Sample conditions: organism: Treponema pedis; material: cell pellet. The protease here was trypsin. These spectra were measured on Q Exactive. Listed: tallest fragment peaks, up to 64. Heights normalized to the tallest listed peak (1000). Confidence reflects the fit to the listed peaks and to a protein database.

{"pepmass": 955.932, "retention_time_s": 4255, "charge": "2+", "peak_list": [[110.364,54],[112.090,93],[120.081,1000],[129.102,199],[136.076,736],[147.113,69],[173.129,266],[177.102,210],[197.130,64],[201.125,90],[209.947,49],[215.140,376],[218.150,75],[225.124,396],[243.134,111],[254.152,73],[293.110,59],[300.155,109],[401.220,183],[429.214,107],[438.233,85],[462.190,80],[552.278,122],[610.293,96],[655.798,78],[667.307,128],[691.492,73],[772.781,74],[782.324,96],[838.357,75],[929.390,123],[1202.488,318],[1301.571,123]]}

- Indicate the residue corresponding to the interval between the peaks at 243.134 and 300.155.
  Peak-to-peak difference 57.021; matches glycine (G), residue mass 57.021.

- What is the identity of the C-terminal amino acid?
  Lysine (K).

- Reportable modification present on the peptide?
  No, there is none to report.

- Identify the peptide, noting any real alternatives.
  ELGFYVSWFDDNGYAK (very strong)

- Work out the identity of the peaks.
  120.081	immonium F
136.076	immonium Y
225.124	b2-H2O
215.140	a2
1202.488	y10
129.102	y1-H2O
667.307	y6
1301.571	y11
929.390	y8
552.278	y5
243.134	b2
300.155	b3
429.214	b4-H2O
782.324	y7
610.293	b5
201.125	y2-NH3
438.233	y4
218.150	y2
147.113	y1

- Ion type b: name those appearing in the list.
  b2, b3 and b5.

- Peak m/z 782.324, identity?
  The ion y7 accounts for m/z 782.324: the last 7 residues (DDNGYAK), charge 1+.